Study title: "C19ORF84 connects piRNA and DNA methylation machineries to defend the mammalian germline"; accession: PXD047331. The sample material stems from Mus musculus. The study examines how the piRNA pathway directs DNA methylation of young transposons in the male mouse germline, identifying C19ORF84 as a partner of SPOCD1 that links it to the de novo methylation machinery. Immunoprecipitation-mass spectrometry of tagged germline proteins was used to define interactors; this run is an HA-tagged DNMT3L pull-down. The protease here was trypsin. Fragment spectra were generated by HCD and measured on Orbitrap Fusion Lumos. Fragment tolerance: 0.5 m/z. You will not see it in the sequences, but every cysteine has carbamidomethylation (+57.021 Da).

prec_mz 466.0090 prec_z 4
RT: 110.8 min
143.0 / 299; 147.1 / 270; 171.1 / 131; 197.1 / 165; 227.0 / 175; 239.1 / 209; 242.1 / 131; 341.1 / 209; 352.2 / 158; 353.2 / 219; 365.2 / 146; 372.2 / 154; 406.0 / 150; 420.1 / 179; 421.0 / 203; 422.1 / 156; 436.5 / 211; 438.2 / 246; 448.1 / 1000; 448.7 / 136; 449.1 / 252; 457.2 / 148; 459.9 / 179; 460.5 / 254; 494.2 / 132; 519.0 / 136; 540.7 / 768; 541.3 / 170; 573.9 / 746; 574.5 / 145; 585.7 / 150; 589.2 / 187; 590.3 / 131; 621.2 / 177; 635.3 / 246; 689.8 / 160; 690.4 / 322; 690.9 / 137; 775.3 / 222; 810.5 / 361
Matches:
1. AAVAAVHGAVHELLEFAR, 90%
Calculated mass: 1860.0006 Da | Share of listed intensity explained: 40% | Bond coverage: 7 of 17 | Protein's organism: Mus musculus | Order not fixed by the main ion series: A5-V6, G8-L13, L14-E15, F16-R18
Marked peaks:
143.0 / 299 b2; 147.1 / 270 ?; 171.1 / 131 ?; 197.1 / 165 y3^2; 227.0 / 175 ?; 239.1 / 209 ?; 242.1 / 131 b3; 341.1 / 209 ?; 352.2 / 158 ?; 353.2 / 219 ?; 365.2 / 146 ?; 372.2 / 154 y9^3 or b12^3; 406.0 / 150 ?; 420.1 / 179 ?; 421.0 / 203 ?; 422.1 / 156 ?; 436.5 / 211 ?; 438.2 / 246 ?; 448.1 / 1000 ?; 448.7 / 136 ?; 449.1 / 252 ?; 457.2 / 148 ?; 459.9 / 179 ?; 460.5 / 254 y12^3; 494.2 / 132 ?; 519.0 / 136 ?; 540.7 / 768 y15^3; 541.3 / 170 ?; 573.9 / 746 y16^3; 574.5 / 145 ?; 585.7 / 150 ?; 589.2 / 187 ?; 590.3 / 131 ?; 621.2 / 177 y11^2; 635.3 / 246 y5; 689.8 / 160 ?; 690.4 / 322 y12^2; 690.9 / 137 ?; 775.3 / 222 y14^2; 810.5 / 361 y15^2